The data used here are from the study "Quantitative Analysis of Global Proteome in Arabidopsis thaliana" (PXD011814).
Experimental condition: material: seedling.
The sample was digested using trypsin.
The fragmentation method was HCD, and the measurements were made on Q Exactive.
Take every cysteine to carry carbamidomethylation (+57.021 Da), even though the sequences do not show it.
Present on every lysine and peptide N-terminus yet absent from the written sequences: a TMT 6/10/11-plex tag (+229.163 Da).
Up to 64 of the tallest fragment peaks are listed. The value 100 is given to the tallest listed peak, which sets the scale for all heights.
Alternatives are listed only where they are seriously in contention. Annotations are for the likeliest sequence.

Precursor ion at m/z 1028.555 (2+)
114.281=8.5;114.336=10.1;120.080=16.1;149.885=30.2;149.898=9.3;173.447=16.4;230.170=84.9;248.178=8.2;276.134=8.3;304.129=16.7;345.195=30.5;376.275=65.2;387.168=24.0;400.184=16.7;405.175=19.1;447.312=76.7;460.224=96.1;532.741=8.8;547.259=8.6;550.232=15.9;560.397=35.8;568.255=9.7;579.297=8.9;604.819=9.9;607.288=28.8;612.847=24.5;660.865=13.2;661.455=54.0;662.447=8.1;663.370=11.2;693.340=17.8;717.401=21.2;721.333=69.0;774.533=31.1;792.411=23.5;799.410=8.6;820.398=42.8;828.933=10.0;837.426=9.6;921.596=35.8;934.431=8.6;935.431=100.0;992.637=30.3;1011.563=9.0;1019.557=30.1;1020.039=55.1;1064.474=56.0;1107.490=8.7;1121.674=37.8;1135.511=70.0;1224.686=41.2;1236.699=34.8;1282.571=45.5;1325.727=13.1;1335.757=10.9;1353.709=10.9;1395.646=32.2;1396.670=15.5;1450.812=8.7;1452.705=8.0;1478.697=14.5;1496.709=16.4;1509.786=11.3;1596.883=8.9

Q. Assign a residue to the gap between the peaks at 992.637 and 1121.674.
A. The observed gap, 129.037, agrees with the residue mass of glutamate (E), 129.043.

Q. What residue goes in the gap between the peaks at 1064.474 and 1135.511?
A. A gap of 71.037 fits alanine (A), residue mass 71.037.

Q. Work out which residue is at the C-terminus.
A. Lysine (K).

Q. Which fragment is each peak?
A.
ion	m/z
y1+	376.275
y2+	447.312
y3+	560.397
y5+	774.533
y6+	921.596
y7+	992.637
y8+	1121.674
y9+	1236.699
y10+	1335.757
y12+	1596.883
b1+	345.195
b2+	460.224
b3+	607.288
b4+	721.333
b5+	820.398
b6+	935.431
b7+	1064.474
b8+	1135.511
b9+	1282.571
b10+	1395.646
b11+	1496.709
b11-H2O+	1478.697
a3+	579.297
a4+	693.340
a5+	792.411
precursor-H2O++	1019.557
precursor-NH3++	1020.039
Imm-F	120.080
cleaved tag	230.170

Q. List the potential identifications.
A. DDFNVDEAFLTIAK
Confidence: very strong

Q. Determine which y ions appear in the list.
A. y1, y2, y3, y5, y6, y7, y8, y9, y10 and y12.

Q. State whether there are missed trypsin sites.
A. Missed sites: 0.

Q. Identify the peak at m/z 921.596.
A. Peak at m/z 921.596, assigned y6+: the last 6 residues (FLTIAK), charge 1+.

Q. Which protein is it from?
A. Ras-related protein RABG3a (RABG3A, Q948K8), residues 161 to 174 (not unique: other genes encoding it, 1).